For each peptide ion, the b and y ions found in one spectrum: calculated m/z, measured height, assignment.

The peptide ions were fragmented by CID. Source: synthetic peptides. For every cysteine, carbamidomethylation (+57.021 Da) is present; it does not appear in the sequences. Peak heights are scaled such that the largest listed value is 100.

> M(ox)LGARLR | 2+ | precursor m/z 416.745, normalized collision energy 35
-----
175.119 100.0 [y1]
288.203 66.7 [y2]
572.363 33.3 [y5]
658.370 33.3 [b6]
-----

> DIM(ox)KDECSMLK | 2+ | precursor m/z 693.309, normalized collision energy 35
-----
260.197 4.8 [y2]
376.154 19.0 [b3]
391.237 4.8 [y3]
478.269 9.5 [y4]
504.249 9.5 [b4]
505.736 4.8 [y8 2+]
579.254 66.7 [y9 2+]
619.276 14.3 [b5]
620.256 9.5 [b10 2+]
635.796 100.0 [y10 2+]
638.300 23.8 [y5]
748.318 9.5 [b6]
767.343 33.3 [y6]
882.370 71.4 [y7]
1010.465 47.6 [y8]
1126.421 14.3 [b9]
1157.500 9.5 [y9]
1239.505 14.3 [b10]
-----

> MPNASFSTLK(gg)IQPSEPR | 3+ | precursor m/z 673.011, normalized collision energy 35
-----
272.172 12.0 [y2]
293.153 2.0 [y5 2+]
343.143 1.0 [b3]
357.182 2.0 [y6 2+]
401.214 1.0 [y3]
414.181 3.0 [b4]
488.246 3.0 [y4]
501.213 3.0 [b5]
534.793 6.0 [y8 2+]
585.299 100.0 [y5]
591.336 3.0 [y9 2+]
596.295 7.0 [b10 2+]
641.859 3.0 [y10 2+]
648.281 3.0 [b6]
652.837 4.0 [b11 2+]
685.375 2.0 [y11 2+]
713.358 18.0 [y6]
716.866 7.0 [b12 2+]
735.313 5.0 [b7]
758.910 4.0 [y12 2+]
802.426 8.0 [y13 2+]
826.442 18.0 [y7]
836.361 2.0 [b8]
837.944 2.0 [y14 2+]
873.430 8.0 [b15 2+]
894.966 7.0 [y15 2+]
921.956 1.0 [b16 2+]
943.492 12.0 [y16 2+]
949.445 8.0 [b9]
1068.580 2.0 [y8]
1191.583 2.0 [b10]
1304.667 2.0 [b11]
1432.725 1.0 [b12]
-----